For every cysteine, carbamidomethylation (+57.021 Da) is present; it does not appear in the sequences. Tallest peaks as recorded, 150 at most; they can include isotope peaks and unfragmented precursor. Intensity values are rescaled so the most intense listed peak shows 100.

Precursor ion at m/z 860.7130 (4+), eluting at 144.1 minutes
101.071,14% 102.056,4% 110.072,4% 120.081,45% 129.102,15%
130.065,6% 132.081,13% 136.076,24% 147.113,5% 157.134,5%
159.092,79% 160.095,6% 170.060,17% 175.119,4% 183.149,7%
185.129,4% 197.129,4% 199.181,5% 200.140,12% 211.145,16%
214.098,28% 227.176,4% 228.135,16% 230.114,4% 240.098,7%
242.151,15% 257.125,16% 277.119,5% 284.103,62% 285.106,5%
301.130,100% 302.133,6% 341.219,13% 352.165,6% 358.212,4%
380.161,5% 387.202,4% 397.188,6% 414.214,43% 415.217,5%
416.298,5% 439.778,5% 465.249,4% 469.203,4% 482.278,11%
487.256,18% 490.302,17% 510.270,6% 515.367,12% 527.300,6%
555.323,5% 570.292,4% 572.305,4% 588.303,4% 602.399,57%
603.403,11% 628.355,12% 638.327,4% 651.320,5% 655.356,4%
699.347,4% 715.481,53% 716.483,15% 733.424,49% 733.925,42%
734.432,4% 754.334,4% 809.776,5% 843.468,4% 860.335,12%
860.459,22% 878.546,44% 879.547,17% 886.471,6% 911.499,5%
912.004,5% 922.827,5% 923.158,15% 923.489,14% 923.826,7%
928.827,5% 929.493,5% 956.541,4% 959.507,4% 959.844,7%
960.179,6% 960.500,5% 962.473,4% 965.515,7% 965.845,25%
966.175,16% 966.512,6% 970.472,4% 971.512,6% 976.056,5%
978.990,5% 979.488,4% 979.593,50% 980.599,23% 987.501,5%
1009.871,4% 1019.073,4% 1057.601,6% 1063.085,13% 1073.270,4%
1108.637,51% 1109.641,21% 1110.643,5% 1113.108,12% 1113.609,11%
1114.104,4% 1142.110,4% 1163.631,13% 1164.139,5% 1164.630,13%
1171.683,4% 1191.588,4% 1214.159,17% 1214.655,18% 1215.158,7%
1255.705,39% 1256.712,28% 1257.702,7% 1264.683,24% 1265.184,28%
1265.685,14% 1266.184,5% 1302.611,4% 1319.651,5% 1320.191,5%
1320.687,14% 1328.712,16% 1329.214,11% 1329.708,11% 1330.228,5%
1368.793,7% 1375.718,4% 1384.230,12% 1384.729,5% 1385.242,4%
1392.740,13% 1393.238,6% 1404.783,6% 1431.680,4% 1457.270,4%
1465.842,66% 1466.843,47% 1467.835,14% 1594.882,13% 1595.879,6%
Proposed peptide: WNLLQQQTTTTSSKNLEPLFETYLSVLRK isolated at M+1 (90%)
Modifications: none | Formula: C155H248N40O48 | Calculated monoisotopic mass: 3437.8195 Da | Matched intensity: 79% | Bonds covered: 22 of 28 | Source protein: Keratin, type II cytoskeletal 4 (KRT4, P19013) | Location: 169-197 | Species: Homo sapiens | Observed mass: 3438.823 Da (M+1 peak) | Order taken from the database: W1-N2, T11-S12, S13-L16, L27-R28
Labelled peaks: [(147.113, "y1"), (416.298, "y3"), (515.367, "y4"), (602.399, "y5"), (715.481, "y6"), (878.546, "y7"), (439.778, "y7++"), (979.593, "y8"), (490.302, "y8++"), (1108.637, "y9"), (1255.705, "y10"), (628.355, "y10++"), (1368.793, "y11"), (1465.842, "y12"), (733.424, "y12++"), (1594.882, "y13"), (1019.073, "y17++"), (1113.108, "y19++"), (1163.631, "y20++"), (1214.159, "y21++"), (809.776, "y21+++"), (1264.683, "y22++"), (1328.712, "y23++"), (1392.740, "y24++"), (928.827, "y24+++"), (971.512, "y25+++"), (301.130, "b2"), (414.214, "b3"), (527.300, "b4"), (655.356, "b5"), (987.501, "b17++"), (129.102, "y1-H2O"), (200.140, "y3-NH3++"), (1320.191, "y23-NH3++"), (1384.230, "y24-NH3++"), (284.103, "b2-NH3"), (397.188, "b3-NH3"), (510.270, "b4-NH3"), (638.327, "b5-NH3"), (978.990, "b17-NH3++"), (860.459, "precursor++++"), (183.149, "internal PL-CO"), (199.181, "internal LL-CO"), (211.145, "internal PL"), (227.176, "internal LL"), (228.135, "internal NL"), (230.114, "internal QT"), (242.151, "internal LQ"), (257.125, "internal QQ"), (277.119, "internal FE"), (341.219, "internal NLL"), (358.212, "internal PLF"), (487.256, "internal EPLF"), (588.303, "internal PLFET"), (101.071, "imm Q"), (102.056, "imm E"), (120.081, "imm F"), (136.076, "imm Y"), (159.092, "imm W"), (160.095, "imm W isotope"), (285.106, "b2-NH3 isotope"), (302.133, "b2 isotope"), (415.217, "b3 isotope"), (603.403, "y5 isotope"), (716.483, "y6 isotope"), (733.925, "y12++ isotope"), (734.432, "y12++ 2nd isotope"), (879.547, "y7 isotope"), (979.488, "b17-NH3++ isotope"), (980.599, "y8 isotope"), (1109.641, "y9 isotope"), (1110.643, "y9 2nd isotope"), (1113.609, "y19++ isotope"), (1114.104, "y19++ 2nd isotope"), (1164.139, "y20++ isotope"), (1214.655, "y21++ isotope"), (1215.158, "y21++ 2nd isotope"), (1256.712, "y10 isotope"), (1265.184, "y22++ isotope"), (1265.685, "y22++ 2nd isotope"), (1266.184, "y22++ 3rd isotope"), (1320.687, "y23-NH3++ isotope"), (1329.214, "y23++ isotope"), (1329.708, "y23++ 2nd isotope"), (1384.729, "y24-NH3++ isotope"), (1385.242, "y24-NH3++ 2nd isotope"), (1393.238, "y24++ isotope"), (1466.843, "y12 isotope"), (1467.835, "y12 2nd isotope"), (1595.879, "y13 isotope")]

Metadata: In terms of species, the sample is from Homo sapiens. Conditions of this sample: material: stimulated saliva; extract: LysC and trypsin digest; method: nano-LC C18 reversed phase, Q Exactive HF, top12 DDA HCD. Digestion was done with trypsin. Acquired with HCD fragmentation.